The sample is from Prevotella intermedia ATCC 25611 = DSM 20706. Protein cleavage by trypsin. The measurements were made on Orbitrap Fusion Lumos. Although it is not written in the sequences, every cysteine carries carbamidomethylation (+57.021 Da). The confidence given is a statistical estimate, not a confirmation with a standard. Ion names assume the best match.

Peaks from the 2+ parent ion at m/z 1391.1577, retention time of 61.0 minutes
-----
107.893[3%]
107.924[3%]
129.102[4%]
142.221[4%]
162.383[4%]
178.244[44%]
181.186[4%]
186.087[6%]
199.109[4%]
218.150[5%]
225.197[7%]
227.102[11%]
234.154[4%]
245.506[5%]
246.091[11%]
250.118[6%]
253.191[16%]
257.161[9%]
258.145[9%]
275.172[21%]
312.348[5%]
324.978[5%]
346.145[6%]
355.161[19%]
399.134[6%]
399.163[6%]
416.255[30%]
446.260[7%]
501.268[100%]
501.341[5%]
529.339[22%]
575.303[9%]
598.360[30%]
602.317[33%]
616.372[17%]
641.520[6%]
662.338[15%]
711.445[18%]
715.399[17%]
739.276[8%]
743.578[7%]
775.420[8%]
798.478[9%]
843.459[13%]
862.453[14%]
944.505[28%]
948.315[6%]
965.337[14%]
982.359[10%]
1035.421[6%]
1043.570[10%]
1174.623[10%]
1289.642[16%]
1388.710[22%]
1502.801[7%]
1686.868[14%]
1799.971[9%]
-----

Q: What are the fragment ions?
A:
275.17 y(2) +QK
501.27 y(4) +PE
602.32 y(5) +T
715.40 y(6) +L
843.46 y(7) +Q
944.51 y(8) +T
1043.57 y(9) +V
1174.62 y(10) +M
1289.64 y(11) +D
1388.71 y(12) +V
1686.87 y(15) +GQI
1799.97 y(16) +L
246.09 b(2) +MN
739.28 b(6)
982.36 b(8) +NE
129.10 y(1)-H2O
257.16 y(2)-H2O
258.15 y(2)-NH3
965.34 b(8)-NH3
186.09 internal-GQ
199.11 internal-TP
227.10 internal-PE
346.15 internal-VDM
355.16 internal-PEQ

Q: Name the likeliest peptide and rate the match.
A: MNYDNTNELGQIVDMVTQLTPEQK (prob. 0.99)

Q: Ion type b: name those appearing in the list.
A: b2, b6 and b8.

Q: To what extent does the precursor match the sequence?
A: The expected m/z is 1391.1571, making the error +0.4 ppm.

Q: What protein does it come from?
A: Biopolymer transporter ExbD (CTM46_04295, A0A2D3LJF0), residues 82 to 105.

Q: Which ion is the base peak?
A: The ion y(4) gives the peak at m/z 501.268; it corresponds to the last 4 residues (PEQK), charge 1+.